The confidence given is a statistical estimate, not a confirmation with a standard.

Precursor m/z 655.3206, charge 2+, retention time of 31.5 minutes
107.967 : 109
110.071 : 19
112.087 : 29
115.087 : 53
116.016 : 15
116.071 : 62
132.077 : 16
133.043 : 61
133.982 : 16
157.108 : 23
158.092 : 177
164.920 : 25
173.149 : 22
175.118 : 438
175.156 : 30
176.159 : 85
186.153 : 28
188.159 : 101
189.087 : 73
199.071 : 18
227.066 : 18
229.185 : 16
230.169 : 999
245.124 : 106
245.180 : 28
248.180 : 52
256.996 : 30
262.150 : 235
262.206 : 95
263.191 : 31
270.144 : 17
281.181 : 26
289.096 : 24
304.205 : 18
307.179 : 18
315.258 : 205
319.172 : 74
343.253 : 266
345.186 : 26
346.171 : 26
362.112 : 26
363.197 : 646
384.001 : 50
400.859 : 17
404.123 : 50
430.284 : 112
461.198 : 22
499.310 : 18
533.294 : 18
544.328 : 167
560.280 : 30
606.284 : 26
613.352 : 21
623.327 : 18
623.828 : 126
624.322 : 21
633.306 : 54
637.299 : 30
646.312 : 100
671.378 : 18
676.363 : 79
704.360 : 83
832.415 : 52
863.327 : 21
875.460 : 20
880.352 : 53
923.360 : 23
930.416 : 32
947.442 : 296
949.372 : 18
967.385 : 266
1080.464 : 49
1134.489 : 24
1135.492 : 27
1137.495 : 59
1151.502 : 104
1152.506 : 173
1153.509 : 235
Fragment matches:
* 230.169 = whole tag
* 363.197 = y3
* 175.118 = y1
* 947.442 = b6
* 967.385 = y8
* 343.253 = b1
* 262.150 = y2
* 315.258 = a1
* 158.092 = y1-NH3
* 544.328 = b3
* 430.284 = b2
* 245.124 = y2-NH3
* 646.312 = p-H2O++
* 704.360 = b4
* 676.363 = a4
* 189.087 = TS internal
* 133.043 = Imm-C(cam)
* 880.352 = y7
* 832.415 = b5
* 404.123 = C[Carbamidomethyl]QD internal
* 930.416 = b6-NH3
* 112.087 = Imm-R-NH3
* 362.112 = SNC[Carbamidomethyl] internal
* 345.186 = y3-H2O
* 606.284 = y5
* 346.171 = y3-NH3
* 289.096 = C[Carbamidomethyl]Q internal
* 157.108 = y1-H2O
* 461.198 = y4-NH3
* 863.327 = y7-NH3
* 949.372 = y8-H2O
Putative peptide: [TMT6plex]-ISNC[Carbamidomethyl]QDTSR (very high)
Modified residues: a TMT 6/10/11-plex tag on the N-terminus and carbamidomethylation on C4; Elemental formula: C48[13C]4H89N16[15N]O20S; Calculated monoisotopic mass: 1308.6295 Da; Mass error: -2.2 ppm; Share of listed intensity explained: 69%; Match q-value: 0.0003; From protein: DNA polymerase kappa (Polk, Q9QUG2); Protein positions: 575-583; Organism: Mus musculus

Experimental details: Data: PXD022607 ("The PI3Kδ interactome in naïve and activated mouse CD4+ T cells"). The specimen is from Mus musculus. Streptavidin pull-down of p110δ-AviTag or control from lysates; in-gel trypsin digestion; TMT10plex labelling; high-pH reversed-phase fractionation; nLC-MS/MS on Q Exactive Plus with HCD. Recorded for this sample: material: CD4+ T cell blasts; extract: streptavidin affinity purification; mixed: p110δ-AviTag vs control pull-down, unstimulated vs TCR-stimulated. Enzyme used for proteolysis: trypsin. Precursors were fragmented using HCD; instrument: Q Exactive Plus.